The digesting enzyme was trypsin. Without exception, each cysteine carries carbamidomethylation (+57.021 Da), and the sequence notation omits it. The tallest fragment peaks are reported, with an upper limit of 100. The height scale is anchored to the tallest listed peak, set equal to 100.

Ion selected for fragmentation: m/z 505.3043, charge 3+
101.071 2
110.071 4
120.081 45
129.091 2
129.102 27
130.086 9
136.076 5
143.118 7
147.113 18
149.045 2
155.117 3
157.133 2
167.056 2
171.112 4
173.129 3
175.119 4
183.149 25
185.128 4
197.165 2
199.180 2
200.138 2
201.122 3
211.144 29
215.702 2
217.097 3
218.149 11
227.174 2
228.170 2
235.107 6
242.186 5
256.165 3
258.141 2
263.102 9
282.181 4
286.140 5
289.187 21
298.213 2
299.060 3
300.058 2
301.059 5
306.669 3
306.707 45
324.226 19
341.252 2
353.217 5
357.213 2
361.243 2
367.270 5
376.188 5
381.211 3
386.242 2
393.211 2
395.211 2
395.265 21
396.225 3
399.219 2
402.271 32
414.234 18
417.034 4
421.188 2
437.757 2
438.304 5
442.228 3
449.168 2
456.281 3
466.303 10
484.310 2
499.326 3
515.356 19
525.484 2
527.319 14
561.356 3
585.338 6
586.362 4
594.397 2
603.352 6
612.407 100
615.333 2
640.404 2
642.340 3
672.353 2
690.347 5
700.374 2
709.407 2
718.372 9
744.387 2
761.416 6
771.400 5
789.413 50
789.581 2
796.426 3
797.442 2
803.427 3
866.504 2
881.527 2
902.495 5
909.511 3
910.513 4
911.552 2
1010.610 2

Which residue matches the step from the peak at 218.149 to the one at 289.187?
The difference is 71.038, which corresponds to alanine (A), residue mass 71.037.

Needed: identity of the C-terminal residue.
Residue: lysine (K).

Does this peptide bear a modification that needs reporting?
Negative.

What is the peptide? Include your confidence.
{"FDIKVDAIPLLAAK": "99%"}

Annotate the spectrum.
imm(F)	120.081
y1-18	129.102
y1-17	130.086
y1	147.113
internal AI-28	157.133
internal IP-28	183.149
internal AI	185.128
internal LL-28	199.180
y2-18	200.138
y2-17	201.122
internal IP	211.144
y2	218.149
internal LL	227.174
internal KV	228.170
a2	235.107
internal IK	242.186
internal LAA	256.165
b2	263.102
internal AIP	282.181
internal VDA	286.140
y3	289.187
internal LLA	298.213
y6^2+	306.707
internal IPL	324.226
internal IKV	341.252
internal DIK	357.213
b3	376.188
b7^2+	395.211
internal AIPL	395.265
y4	402.271
internal KVDA	414.234
y9^2+	456.281
internal PLLAA	466.303
y5	515.356
b5-18	585.338
b5	603.352
y6	612.407
b6	718.372
a7	761.416
b7-18	771.400
b7	789.413
b8	902.495
y9	911.552

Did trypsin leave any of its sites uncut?
1 skipped, after K4.

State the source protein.
Nebulin (Neb, A0A571BF58), residues 568 to 581.